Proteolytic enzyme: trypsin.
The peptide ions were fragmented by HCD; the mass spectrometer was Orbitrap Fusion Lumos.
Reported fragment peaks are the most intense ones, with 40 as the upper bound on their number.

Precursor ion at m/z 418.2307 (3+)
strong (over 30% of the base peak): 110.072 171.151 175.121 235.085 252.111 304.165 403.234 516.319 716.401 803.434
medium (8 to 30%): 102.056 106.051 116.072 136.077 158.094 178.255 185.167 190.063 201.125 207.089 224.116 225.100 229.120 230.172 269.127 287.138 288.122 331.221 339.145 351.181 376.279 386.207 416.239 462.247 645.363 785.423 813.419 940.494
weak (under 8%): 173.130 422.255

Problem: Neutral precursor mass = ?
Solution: 1251.670 Da, obtained as 3 × (m/z − 1.00728).

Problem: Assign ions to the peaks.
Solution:
mz,ion
175.121,y1
304.165,y2
403.234,y3
516.319,y4
645.363,y5
716.401,y6
803.434,y7
940.494,y8
158.094,y1-NH3
287.138,y2-NH3
386.207,y3-NH3
785.423,y7-H2O
171.151,a2
201.125,internal VE-CO
207.089,internal HS-H2O
224.116,internal NH-CO
225.100,internal HS
229.120,internal VE
252.111,internal NH
288.122,internal SAE
339.145,internal NHS
351.181,internal VNH
102.056,immonium E
110.072,immonium H

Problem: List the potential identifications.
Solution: VVNHSAELVER
Certainty: 99%

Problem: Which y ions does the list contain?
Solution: y1, y2, y3, y4, y5, y6, y7 and y8.

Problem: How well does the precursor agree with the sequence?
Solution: Expected m/z 418.2263; deviation +10.5 ppm.

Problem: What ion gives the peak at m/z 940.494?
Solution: The ion y8 accounts for m/z 940.494: the last 8 residues (HSAELVER), charge 1+.